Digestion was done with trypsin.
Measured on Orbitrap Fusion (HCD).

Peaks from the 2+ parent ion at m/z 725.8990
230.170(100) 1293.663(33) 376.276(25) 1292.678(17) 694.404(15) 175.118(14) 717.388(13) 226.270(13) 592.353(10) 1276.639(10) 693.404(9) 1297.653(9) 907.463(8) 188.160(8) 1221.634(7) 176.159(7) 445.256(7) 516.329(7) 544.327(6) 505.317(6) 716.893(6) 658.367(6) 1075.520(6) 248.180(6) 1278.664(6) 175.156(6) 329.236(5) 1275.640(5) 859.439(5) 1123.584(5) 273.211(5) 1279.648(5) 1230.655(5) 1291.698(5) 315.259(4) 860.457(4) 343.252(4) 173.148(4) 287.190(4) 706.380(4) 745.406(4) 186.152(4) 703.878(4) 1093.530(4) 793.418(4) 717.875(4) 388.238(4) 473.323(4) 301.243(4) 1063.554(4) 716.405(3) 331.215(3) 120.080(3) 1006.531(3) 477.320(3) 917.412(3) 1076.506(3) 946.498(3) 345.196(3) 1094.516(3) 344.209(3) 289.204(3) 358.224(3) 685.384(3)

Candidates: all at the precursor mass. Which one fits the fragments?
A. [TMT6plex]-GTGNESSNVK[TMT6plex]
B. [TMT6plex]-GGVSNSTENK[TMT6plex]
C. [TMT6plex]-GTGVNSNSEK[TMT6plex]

The answer is C.

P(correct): 0.99
Peak labels:
ion	m/z
tag ion	230.170
y1	376.276
precursor-NH3 2+	717.388
y3	592.353
y6	907.463
b3	445.256
a4	516.329
b4	544.327
y2	505.317
precursor-H2O 2+	716.893
b5	658.367
b9	1075.520
b7	859.439
b1	287.190
y4	706.380
b6	745.406
y5	793.418
b2	388.238
y8	1063.554
y7	1006.531